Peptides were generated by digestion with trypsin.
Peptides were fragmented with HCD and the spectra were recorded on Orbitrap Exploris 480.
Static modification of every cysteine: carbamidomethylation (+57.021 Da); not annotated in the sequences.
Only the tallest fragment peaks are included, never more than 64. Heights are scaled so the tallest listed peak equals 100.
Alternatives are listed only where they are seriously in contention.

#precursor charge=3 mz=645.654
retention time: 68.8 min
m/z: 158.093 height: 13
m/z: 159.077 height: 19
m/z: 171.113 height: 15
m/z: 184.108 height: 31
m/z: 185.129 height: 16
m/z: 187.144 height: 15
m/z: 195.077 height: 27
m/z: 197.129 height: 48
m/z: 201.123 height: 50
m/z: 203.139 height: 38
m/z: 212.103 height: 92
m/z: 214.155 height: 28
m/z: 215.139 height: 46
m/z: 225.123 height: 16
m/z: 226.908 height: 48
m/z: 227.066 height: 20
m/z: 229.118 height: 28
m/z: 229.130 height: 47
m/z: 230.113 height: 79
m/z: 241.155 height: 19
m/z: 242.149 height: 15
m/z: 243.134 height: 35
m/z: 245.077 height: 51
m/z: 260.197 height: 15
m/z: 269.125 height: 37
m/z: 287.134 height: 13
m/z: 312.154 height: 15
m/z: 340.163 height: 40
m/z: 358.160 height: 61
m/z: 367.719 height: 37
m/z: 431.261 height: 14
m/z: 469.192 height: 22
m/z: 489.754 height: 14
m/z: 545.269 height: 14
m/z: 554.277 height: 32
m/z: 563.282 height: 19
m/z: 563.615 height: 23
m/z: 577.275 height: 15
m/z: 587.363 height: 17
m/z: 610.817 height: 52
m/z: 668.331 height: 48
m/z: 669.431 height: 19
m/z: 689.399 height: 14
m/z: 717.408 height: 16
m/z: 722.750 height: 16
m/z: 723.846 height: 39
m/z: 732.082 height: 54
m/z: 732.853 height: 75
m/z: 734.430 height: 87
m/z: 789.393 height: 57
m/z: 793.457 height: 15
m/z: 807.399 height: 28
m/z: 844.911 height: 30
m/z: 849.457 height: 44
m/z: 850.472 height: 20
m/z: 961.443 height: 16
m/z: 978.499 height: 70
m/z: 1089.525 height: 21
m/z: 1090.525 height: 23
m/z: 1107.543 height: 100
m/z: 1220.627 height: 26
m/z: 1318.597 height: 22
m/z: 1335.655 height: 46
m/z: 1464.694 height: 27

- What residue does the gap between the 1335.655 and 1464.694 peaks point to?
  The gap is 129.039, which matches glutamate (E), residue mass 129.043.

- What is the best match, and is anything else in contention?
  1. AGTQIEN[Deamidated]IEEDFRNGLK: confident, 99%

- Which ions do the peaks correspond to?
  1107.543 → y(9)
212.103 → b(3)-H2O
734.430 → y(6)
230.113 → b(3)
732.853 → y(12)++
978.499 → y(8)
358.160 → internal IEN[Deamidated]
789.393 → y(13)++
610.817 → y(10)++
245.077 → internal EN[Deamidated]
201.123 → internal N[Deamidated]I-CO
668.331 → y(11)++
215.139 → internal IE-CO
1335.655 → y(11)
849.457 → y(7)
340.163 → b(4)-H2O
723.846 → y(12)-H2O++
367.719 → y(6)++
269.125 → internal GTQ-H2O
243.134 → internal IE
554.277 → y(9)++
844.911 → y(14)-NH3++
229.118 → internal N[Deamidated]I
214.155 → internal QI-CO
1464.694 → y(12)
1220.627 → y(10)
1090.525 → y(9)-NH3
1089.525 → y(9)-H2O
227.066 → internal EN[Deamidated]-H2O
159.077 → internal GT
587.363 → y(5)
225.123 → internal IE-H2O
717.408 → y(6)-NH3
260.197 → y(2)
242.149 → internal QI
171.113 → internal GL
545.269 → y(9)-H2O++
489.754 → y(8)++
431.261 → y(4)
287.134 → internal GTQ